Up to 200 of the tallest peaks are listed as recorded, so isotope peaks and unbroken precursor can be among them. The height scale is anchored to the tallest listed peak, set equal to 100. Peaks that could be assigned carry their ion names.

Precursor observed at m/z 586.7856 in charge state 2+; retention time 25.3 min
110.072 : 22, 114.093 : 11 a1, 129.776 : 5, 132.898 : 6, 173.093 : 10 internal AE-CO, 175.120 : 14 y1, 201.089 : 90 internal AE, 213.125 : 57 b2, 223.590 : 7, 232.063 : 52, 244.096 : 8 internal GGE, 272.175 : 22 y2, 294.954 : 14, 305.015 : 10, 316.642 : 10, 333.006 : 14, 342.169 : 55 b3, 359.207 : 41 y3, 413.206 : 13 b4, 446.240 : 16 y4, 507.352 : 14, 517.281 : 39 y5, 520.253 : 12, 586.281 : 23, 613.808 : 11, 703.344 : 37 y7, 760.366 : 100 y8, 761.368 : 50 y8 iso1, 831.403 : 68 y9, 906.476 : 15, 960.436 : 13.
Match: [Acetyl]-VAEAGGEASSPR
Certainty: very strong, 99%
PTMs: acetylation on the N-terminus
Share of listed intensity explained: 73%
Protein match: Docking protein 2 (DOK2, O60496)
Protein positions: 68-79
Taxon: Homo sapiens
Neutral mass: 1171.557 Da
Order not shown by the fragments: V1-A2, G6-E7

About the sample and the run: Organism(s): Homo sapiens. Digestion: trypsin. Peptides were fragmented with HCD.